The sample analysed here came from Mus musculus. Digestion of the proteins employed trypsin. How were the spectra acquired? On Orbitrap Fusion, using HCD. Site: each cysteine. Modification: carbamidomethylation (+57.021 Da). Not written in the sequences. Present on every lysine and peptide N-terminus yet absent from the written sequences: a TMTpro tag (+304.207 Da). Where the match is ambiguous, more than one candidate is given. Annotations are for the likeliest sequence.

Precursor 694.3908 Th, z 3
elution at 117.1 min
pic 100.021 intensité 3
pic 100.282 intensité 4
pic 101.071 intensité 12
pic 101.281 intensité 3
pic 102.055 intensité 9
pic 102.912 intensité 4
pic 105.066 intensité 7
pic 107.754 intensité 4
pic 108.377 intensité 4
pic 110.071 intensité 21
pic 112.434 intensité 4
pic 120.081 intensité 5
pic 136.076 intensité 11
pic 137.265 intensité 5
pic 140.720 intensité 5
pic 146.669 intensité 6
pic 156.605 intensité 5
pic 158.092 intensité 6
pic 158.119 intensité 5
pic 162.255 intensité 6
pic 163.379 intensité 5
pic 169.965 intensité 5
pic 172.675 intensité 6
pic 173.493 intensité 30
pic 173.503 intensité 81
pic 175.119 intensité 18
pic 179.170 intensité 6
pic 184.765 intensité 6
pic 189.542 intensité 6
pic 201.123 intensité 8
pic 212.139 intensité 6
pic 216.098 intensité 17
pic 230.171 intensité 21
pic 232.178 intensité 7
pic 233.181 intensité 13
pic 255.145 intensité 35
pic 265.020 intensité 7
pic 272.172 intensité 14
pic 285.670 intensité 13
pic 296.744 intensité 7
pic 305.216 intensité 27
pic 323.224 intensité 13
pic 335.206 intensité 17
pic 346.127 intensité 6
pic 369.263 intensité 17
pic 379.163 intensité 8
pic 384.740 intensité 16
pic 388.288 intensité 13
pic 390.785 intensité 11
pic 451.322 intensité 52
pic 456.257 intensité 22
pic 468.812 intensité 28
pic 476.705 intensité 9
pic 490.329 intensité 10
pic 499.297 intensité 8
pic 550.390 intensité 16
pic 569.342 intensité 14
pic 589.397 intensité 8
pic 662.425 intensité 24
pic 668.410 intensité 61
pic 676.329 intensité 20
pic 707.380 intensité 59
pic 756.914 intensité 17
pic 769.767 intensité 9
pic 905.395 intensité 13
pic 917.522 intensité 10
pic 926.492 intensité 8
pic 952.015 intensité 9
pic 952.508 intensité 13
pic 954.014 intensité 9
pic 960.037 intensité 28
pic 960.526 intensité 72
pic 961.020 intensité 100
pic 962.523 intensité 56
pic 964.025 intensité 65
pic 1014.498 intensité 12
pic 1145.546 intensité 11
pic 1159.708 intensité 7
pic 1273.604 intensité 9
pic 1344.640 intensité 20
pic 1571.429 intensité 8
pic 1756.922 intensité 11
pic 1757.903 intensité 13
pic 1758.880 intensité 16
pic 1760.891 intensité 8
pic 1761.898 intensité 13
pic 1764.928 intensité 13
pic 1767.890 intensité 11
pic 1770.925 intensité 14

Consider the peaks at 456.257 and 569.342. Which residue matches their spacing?
The observed gap, 113.085, agrees with the residue mass of leucine or isoleucine (L/I), 113.084.

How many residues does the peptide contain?
Peptide length = 13 residues.

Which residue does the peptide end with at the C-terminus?
Arginine, symbol R.

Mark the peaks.
y1 +R 175.119; y2 +P 272.172; y4 +PS 456.257; y5 +L 569.342; y6 +V 668.410; y9 +CAD 1014.498; y10 +M 1145.546; y11 +Q 1273.604; y12 +A 1344.640; b1(2+) +K 369.263; b3(2+) +AQ 468.812; b7(2+) 707.380; b8(2+) +V 756.914; y1-NH3 158.092; y2-NH3 255.145; immonium Q 101.071; cleaved tag 305.216

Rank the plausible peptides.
{"KAQMCADVLPSPR": "99%"}

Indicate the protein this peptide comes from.
DNA topoisomerase 2-alpha (Top2a, Q01320), residues 1201 to 1213.

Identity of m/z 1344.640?
m/z 1344.640: y12, the last 12 residues (AQMCADVLPSPR), charge 1+.